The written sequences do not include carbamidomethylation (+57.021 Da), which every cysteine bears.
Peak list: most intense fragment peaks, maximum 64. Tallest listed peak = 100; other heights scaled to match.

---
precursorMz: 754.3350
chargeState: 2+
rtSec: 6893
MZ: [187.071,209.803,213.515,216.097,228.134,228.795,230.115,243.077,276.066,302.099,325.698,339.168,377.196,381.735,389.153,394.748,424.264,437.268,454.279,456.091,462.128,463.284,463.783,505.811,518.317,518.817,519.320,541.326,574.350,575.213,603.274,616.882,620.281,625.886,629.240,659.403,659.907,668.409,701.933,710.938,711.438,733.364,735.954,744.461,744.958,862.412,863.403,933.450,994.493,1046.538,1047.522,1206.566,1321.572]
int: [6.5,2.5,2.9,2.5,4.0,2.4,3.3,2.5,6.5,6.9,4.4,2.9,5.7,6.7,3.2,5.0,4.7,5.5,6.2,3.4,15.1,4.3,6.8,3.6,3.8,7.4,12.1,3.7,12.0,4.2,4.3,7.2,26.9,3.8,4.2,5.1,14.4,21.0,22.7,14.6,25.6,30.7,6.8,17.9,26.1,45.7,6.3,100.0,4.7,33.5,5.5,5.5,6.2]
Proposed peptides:
  N[Deamidated]ADCLAELNEAMR (0.99)
PTMs: deamidation on N1
Calculated monoisotopic mass: 1506.6443 Da
Precursor error: +7.4 ppm
Bonds covered: 8 of 12
Protein: Interferon regulatory factor 2-binding protein 1 (IRF2BP1, Q8IU81)
Residues: 204-216
Taxon: Homo sapiens
Neutral mass: 1506.655 Da
Marked peaks: b2 (187.071), internal LN (228.134), internal DC (276.066), b3 (302.099), y3 (377.196), b4 (462.128), b5 (575.213), y5 (620.281), y6 (733.364), y7 (862.412), y8 (933.450), y9 (1046.538), y10 (1206.566), y11 (1321.572)

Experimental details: The sample was prepared from Homo sapiens. Experimental condition: run type: fraction series; material: cell lysate tryptic digest; method: 2D SCX-RP UHPLC-MS/MS, long gradients; fraction: SCX 5 mM salt step. The digest was prepared with trypsin. Fragmentation mode: HCD.